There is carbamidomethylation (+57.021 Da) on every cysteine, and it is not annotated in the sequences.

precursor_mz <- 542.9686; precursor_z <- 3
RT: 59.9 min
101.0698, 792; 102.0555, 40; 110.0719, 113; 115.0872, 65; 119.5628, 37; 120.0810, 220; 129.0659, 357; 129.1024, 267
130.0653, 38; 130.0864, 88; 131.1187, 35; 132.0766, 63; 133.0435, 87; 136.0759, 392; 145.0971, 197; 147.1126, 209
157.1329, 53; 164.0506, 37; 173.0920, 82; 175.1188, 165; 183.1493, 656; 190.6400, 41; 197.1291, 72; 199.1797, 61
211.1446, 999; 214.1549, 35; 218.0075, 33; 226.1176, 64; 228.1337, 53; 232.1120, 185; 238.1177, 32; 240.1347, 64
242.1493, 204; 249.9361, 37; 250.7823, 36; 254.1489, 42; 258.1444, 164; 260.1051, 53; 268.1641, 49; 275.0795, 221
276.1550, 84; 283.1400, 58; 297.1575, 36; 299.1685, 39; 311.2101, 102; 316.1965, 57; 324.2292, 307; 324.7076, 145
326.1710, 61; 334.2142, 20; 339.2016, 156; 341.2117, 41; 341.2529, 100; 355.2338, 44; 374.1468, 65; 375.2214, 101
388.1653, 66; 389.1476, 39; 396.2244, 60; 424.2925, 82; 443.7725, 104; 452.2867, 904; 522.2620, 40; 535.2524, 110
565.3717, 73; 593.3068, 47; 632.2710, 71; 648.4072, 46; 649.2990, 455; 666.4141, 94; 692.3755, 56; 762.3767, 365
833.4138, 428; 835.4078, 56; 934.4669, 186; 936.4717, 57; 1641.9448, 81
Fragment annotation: y1+ +K (147.1126) | y2+ +E (276.1550) | y3+ +V (375.2214) | y4+ +C (535.2524) | y5+ +N (649.2990) | y6+ +L (762.3767) | y7+ +A (833.4138) | y8+ +T (934.4669) | b2+ +GA (129.0659) | b3+ +P (226.1176) | b4+ +L (339.2016) | b5+ +I (452.2867) | y1-H2O+ (129.1024) | y1-NH3+ (130.0864) | y2-H2O+ (258.1444) | y5-NH3+ (632.2710) | y12-H2O++ (692.3755) | a2+ (101.0698) | a5+ (424.2925) | int TA-CO (145.0971) | int TA (173.0920) | int PL-CO (183.1493) | int PL (211.1446) | int IQ-CO (214.1549) | int LN (228.1337) | int CV-CO (232.1120) | int IQ (242.1493) | int CV (260.1051) | int NC (275.0795) | int ALN (299.1685) | int PLI (324.2292) | int LIQ (355.2338) | int NCV (374.1468) | int LNC (388.1653) | int CVE (389.1476) | int PLIQI (565.3717) | int PLIQIT (666.4141) | imm. E (102.0555) | imm. C(cam) (133.0435)
Match: GAPLIQITALNCVEK (confidence 98%)
Mods: only the fixed ones
Calculated monoisotopic mass: 1625.8811 Da
Explained intensity: 75%
Bond coverage: 12 of 14
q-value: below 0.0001
Protein match: V-type ATP synthase alpha chain (atpA, A0A0B7GUZ0)
Neutral mass: 1625.884 Da
Stretches of unproven order: G1-A2, Q6-I7

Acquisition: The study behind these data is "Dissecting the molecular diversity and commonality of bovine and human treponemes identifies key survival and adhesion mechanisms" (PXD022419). Sample details: material: cell pellet. The enzyme used for digestion was trypsin. Acquisition was done on Q Exactive.